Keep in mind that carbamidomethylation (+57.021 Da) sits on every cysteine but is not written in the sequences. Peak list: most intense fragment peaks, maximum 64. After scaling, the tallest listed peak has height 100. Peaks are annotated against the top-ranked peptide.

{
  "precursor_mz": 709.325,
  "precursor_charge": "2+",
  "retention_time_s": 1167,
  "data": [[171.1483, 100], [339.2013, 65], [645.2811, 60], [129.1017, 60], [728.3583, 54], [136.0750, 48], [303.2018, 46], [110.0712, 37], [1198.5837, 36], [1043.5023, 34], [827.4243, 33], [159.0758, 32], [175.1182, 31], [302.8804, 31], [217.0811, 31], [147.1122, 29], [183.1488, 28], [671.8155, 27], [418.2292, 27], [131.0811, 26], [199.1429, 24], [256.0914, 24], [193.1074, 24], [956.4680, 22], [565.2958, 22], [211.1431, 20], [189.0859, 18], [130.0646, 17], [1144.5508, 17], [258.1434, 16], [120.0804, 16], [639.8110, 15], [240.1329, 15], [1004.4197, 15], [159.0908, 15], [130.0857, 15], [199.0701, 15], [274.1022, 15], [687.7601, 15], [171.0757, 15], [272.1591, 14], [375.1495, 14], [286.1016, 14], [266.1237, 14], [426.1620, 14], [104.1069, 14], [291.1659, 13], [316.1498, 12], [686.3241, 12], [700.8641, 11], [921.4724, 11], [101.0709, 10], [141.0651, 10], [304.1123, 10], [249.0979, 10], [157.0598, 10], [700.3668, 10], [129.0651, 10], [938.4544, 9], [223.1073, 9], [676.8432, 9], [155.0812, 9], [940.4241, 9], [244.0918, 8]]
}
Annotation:
  147.1122 y1
  303.2018 y3
  418.2292 y4
  565.2958 y5
  728.3583 y6
  827.4243 y7
  956.4680 y8
  1043.5023 y9
  1144.5508 y10
  159.0758 b2
  274.1022 b3
  375.1495 b4
  129.1017 y1-H2O
  130.0857 y1-NH3
  938.4544 y8-H2O
  141.0651 b2-H2O
  256.0914 b3-H2O
  131.0811 a2
  286.1016 internal-SN[+0.9840]T-H2O
  304.1123 internal-SN[+0.9840]T
  316.1498 internal-SEV
  426.1620 internal-YFD
  120.0804 immonium F
  136.0750 immonium Y
Assignment: ASN[+0.9840]TSEVYFDGVK - 99%
PTMs: deamidation on N3; Calculated mass: 1416.6409 Da; Backbone bonds with an ion: 10 of 12; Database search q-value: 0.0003; Source protein: Very long-chain specific acyl-CoA dehydrogenase, mitochondrial (Acadvl, P50544); Taxon: Mus musculus; Neutral mass: 1416.635 Da; Order taken from the database: A1-S2, G11-V12

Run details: Sample origin: Mus musculus. Conditions of this sample: genotype: wild type; treatment: anti-MCCA antibody pull-down. Digestion enzyme: trypsin. MS instrument: Q Exactive | fragmentation: HCD.